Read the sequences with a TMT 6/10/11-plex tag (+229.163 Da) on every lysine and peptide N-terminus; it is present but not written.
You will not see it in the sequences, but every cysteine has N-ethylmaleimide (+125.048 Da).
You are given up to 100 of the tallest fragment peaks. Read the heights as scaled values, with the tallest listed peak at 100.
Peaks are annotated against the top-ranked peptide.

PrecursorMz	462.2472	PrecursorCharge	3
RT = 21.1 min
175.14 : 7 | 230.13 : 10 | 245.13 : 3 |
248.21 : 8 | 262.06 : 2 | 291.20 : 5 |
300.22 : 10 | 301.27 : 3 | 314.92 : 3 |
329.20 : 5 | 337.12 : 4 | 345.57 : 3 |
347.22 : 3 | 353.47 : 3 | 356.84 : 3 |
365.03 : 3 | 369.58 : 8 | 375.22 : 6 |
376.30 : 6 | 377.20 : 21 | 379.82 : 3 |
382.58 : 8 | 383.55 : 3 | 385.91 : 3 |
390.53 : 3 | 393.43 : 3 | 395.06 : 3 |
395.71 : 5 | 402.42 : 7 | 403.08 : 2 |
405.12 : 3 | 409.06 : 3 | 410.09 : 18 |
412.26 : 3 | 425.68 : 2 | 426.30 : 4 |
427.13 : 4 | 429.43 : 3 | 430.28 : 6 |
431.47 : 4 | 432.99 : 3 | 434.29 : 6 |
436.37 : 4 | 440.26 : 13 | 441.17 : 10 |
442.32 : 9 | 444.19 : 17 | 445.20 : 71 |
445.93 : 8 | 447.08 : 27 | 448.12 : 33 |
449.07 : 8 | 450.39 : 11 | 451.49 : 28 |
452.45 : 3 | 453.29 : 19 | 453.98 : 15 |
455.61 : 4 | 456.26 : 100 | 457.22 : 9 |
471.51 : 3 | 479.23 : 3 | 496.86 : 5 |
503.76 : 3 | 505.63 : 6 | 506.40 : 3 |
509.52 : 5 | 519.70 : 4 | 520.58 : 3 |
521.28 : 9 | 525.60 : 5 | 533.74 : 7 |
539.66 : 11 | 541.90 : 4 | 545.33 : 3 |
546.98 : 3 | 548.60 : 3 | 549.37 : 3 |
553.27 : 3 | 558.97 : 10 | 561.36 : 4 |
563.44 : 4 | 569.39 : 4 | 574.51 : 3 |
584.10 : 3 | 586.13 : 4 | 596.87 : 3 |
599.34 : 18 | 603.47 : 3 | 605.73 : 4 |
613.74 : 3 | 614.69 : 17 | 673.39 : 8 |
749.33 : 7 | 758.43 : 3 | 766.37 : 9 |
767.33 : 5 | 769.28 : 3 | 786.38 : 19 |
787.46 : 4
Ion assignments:
ion	m/z
y1	175.14
y5++	300.22
y3	375.22
b5-H2O++	453.29
precursor-H2O+++	456.26
b2	545.33
y5	599.34
b3	673.39
b4	786.38
b4 M+1	787.46
Peptide call: CSQLHSLSR 0.95
Mods: only the fixed ones
Monoisotopic mass: 1383.7132 Da
Precursor mass error: +4.8 ppm
Backbone bonds with an ion: 5 of 8
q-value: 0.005
Source protein: T-cell activation inhibitor, mitochondrial (TCAIM, Q66JZ4)

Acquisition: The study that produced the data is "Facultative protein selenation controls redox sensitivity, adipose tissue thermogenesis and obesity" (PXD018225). The origin of the sample is Mus musculus. Proteins were cut into peptides with trypsin. MS2 spectra: CID, acquired on LTQ Orbitrap Velos. Fragments were measured at unit resolution, so match them within 0.5 m/z.